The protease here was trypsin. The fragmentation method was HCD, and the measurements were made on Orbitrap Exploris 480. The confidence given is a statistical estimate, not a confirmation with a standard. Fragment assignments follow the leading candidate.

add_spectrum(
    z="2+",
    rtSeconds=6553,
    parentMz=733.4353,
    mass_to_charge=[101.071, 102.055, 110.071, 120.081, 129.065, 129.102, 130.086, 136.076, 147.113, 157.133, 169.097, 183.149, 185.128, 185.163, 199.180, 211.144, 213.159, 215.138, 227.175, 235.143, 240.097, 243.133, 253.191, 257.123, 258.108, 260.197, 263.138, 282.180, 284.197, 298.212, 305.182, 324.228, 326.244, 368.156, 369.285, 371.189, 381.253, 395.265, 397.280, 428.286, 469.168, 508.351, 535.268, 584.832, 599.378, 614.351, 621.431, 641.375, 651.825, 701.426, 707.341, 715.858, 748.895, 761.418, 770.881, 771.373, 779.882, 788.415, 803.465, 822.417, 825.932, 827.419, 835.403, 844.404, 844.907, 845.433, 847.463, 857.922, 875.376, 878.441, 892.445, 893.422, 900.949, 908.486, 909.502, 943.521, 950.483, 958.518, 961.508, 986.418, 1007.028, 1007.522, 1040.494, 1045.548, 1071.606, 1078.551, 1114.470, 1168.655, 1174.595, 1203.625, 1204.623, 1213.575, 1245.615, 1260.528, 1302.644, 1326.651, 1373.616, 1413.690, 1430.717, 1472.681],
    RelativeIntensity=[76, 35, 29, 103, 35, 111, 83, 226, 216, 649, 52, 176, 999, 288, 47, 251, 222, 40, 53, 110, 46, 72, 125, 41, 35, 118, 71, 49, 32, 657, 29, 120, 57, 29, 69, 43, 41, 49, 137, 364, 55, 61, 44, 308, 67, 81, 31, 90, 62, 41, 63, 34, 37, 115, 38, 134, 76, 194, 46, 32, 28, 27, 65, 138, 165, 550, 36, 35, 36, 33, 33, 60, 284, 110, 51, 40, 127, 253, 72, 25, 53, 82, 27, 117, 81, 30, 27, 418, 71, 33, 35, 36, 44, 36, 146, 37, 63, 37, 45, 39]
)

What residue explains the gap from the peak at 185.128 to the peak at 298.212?
The residue matching the gap of 113.084 is leucine or isoleucine (L/I), residue mass 113.084.

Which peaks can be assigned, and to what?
[(147.113, "y1 +K"), (305.182, "y3 +TG"), (535.268, "y5 +TE"), (788.415, "y8 +PGV"), (845.433, "y9 +G"), (958.518, "y10 +L"), (1071.606, "y11 +L"), (1168.655, "y12 +P"), (584.832, "y12(2+)"), (641.375, "y13(2+) +L"), (185.128, "b2 +AI"), (298.212, "b3 +L"), (395.265, "b4 +P"), (508.351, "b5 +L"), (621.431, "b6 +L"), (129.102, "y1-H2O"), (130.086, "y1-NH3"), (827.419, "y9-H2O"), (157.133, "a2"), (183.149, "int LP-CO"), (199.180, "int IL-CO"), (211.144, "int LP"), (227.175, "int IL"), (284.197, "int LLG"), (324.228, "int ILP"), (102.055, "immonium E")]

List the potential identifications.
AILPLLGPGVTETGK (0.99)
Apparently also in the isolation window: ALLVLEQQGAEHFFGEPALK (3+, m/z 733.06): y2 260.197, b4 397.280, y4 428.286, y6 614.351, y7 761.418, y8 908.486, y9 1045.548, y10 1174.595, y12 1302.644